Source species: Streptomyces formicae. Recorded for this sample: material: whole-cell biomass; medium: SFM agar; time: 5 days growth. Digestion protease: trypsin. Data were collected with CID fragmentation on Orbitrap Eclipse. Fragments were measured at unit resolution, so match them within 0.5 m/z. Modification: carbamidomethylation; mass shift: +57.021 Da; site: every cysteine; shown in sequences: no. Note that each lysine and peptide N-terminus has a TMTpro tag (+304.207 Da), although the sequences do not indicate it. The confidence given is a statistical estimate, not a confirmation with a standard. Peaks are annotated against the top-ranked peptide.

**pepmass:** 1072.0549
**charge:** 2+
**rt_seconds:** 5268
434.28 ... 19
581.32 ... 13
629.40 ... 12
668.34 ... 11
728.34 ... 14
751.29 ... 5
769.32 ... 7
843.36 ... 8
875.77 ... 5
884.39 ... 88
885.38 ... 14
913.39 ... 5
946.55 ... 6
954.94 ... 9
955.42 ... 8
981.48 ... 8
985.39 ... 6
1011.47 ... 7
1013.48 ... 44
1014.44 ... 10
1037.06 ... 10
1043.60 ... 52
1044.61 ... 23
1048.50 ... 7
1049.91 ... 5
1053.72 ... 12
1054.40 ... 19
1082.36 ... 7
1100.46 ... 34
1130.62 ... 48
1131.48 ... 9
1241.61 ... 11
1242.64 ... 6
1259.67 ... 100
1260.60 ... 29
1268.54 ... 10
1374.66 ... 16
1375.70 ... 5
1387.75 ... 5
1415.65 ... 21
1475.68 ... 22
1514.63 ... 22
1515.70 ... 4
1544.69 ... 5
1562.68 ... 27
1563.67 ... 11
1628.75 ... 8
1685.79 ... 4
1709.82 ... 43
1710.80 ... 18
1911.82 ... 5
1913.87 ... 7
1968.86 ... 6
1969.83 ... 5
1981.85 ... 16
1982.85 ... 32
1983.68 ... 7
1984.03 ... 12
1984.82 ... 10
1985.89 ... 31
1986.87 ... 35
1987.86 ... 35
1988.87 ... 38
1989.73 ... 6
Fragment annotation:
629.40: y6
728.34: y7
946.55: y9
1043.60: y10
1130.62: y11
1259.67: y12
1374.66: y13
1475.68: y14
1562.68: y15
1709.82: y16
434.28: b1
581.32: b2
668.34: b3
769.32: b4
884.39: b5
1013.48: b6
1100.46: b7
1268.54: b9
1415.65: b10
1514.63: b11
1628.75: b12
1685.79: b13
1911.82: b15
1968.86: b16
1241.61: y12-H2O
1544.69: y15-H2O
751.29: b4-H2O
1082.36: b7-H2O
985.39: a6
1387.75: a10
885.38: b5 M+1
1014.44: b6 M+1
1044.61: y10 M+1
1131.48: y11 M+1
1260.60: y12 M+1
1375.70: y13 M+1
1515.70: b11 M+1
1563.67: y15 M+1
1710.80: y16 M+1
1969.83: b16 M+1
Candidate sequences:
1) EFSTDESPAFVNGLLGR | 99%
PTMs: only the fixed ones | Molecular formula: C89[13C]7H148N22[15N]2O31 | Precursor error: +1.6 ppm | Intensity explained: 70% | Cleavages seen: 15 of 16 | Species: Streptomyces formicae | Measured neutral mass: 2142.095 Da | Residues whose order the peaks leave open: none